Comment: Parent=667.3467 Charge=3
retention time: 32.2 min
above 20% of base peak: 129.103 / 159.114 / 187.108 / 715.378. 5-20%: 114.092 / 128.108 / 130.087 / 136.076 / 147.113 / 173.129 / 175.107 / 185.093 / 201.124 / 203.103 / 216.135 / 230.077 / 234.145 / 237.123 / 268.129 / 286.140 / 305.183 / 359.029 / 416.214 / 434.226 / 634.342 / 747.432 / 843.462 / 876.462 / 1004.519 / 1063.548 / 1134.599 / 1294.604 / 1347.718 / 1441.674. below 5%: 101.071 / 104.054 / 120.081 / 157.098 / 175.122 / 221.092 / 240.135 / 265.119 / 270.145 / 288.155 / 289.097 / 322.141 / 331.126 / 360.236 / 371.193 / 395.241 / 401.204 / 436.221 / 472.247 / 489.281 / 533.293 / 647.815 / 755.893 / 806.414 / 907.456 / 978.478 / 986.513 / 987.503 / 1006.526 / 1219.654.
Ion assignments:
| m/z | ion |
|---|---|
| 147.113 | y1 +K |
| 234.145 | y2 +S |
| 305.183 | y3 +A |
| 434.226 | y4 +E |
| 533.293 | y5 +V |
| 634.342 | y6 +T |
| 747.432 | y7 +I |
| 876.462 | y8 +E |
| 1004.519 | y9 +Q |
| 1219.654 | y11 +SK |
| 1347.718 | y13 +GA |
| 755.893 | y14++ +Y |
| 806.414 | y15++ +T |
| 907.456 | y17++ +TT |
| 187.108 | b2 +SV |
| 288.155 | b3 +T |
| 129.103 | y1-H2O |
| 130.087 | y1-NH3 |
| 216.135 | y2-H2O |
| 416.214 | y4-H2O |
| 986.513 | y9-H2O |
| 987.503 | y9-NH3 |
| 270.145 | b3-H2O |
| 371.193 | b4-H2O |
| 472.247 | b5-H2O |
| 159.114 | a2 |
| 173.129 | int(VT-CO) |
| 175.107 | int(TT-CO) |
| 185.093 | int(TT-H2O) |
| 201.124 | int(VT) |
| 203.103 | int(TT) |
| 221.092 | int(YG) |
| 237.123 | int(TY-CO) |
| 265.119 | int(TY) |
| 322.141 | int(TYG) |
| 401.204 | int(TVEA) |
| 101.071 | Q immonium |
| 136.076 | Y immonium |
Plausible peptides:
1. SVTTTYGASKQEITVEASK	high
Chemical formula: C85H142N22O33 | Calculated monoisotopic mass: 1999.0110 Da | Bonds covered: 15 of 18 | Order not shown by the fragments: S1-V2, G7-A8, S9-K10

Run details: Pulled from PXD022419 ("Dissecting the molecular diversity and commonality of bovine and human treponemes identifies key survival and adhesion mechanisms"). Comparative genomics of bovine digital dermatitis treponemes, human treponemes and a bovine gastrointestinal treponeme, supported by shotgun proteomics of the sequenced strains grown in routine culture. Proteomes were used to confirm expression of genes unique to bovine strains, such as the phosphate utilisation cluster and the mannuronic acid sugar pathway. The sample: material: cell pellet. Protease for the digest: trypsin. Note that the instrument was Q Exactive.